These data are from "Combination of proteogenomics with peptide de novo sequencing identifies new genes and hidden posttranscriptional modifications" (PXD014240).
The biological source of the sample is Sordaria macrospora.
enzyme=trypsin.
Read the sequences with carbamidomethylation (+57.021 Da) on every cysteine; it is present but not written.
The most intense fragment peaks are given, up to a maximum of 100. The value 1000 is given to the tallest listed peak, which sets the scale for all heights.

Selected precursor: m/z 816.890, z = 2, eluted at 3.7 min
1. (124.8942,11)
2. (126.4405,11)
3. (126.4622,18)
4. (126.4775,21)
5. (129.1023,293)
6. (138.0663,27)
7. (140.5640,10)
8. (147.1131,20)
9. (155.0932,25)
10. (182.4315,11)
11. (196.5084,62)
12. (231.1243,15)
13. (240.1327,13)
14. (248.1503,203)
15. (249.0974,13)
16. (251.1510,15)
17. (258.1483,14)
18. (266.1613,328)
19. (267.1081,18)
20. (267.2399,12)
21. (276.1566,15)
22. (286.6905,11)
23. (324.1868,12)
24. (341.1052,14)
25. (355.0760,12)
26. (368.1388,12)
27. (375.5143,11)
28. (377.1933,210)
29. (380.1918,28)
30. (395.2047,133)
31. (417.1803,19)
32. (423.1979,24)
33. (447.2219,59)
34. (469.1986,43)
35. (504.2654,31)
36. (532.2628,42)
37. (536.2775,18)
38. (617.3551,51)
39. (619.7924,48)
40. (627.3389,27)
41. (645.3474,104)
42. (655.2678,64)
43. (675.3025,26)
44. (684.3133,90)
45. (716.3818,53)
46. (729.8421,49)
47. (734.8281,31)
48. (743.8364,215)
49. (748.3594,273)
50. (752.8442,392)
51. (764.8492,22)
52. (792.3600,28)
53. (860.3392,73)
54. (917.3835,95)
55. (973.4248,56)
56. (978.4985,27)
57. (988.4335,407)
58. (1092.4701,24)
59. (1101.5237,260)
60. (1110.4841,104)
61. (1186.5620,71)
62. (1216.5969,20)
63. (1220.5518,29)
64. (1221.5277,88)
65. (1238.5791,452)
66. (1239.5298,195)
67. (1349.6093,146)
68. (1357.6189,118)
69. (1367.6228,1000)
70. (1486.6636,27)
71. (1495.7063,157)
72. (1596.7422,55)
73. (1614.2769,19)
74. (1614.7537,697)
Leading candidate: HKEHIAVYGEGNEK with a sodium ion in place of a proton (+21.982 Da); the site is not settled [90%]
Protein: Glutamine synthetase (SMACR_09041, A0A8S8ZJC2); Precursor neutral mass: 1631.765 Da
Assigned peaks:
- 129.1023: y1-H2O
- 147.1131: y1
- 248.1503: b2-H2O
- 249.0974: internal EH-H2O
- 251.1510: internal HI
- 258.1483: y2-H2O
- 266.1613: b2
- 267.1081: internal EH
- 276.1566: y2
- 377.1933: b3-H2O
- 380.1918: internal EHI
- 395.2047: b3
- 447.2219: y4
- 504.2654: a4
- 532.2628: b4
- 617.3551: a5
- 619.7924: y11²⁺
- 627.3389: b5-H2O
- 645.3474: b5
- 655.2678: y6
- 675.3025: y12-H2O²⁺
- 684.3133: y12²⁺
- 716.3818: b6
- 734.8281: b13-H2O²⁺
- 743.8364: b13²⁺
- 748.3594: y13²⁺
- 917.3835: y8
- 988.4335: y9
- 1101.5237: y10
- 1186.5620: b10
- 1220.5518: y11-H2O
- 1238.5791: y11
- 1349.6093: y12-H2O
- 1357.6189: b12
- 1367.6228: y12
- 1486.6636: b13
- 1495.7063: y13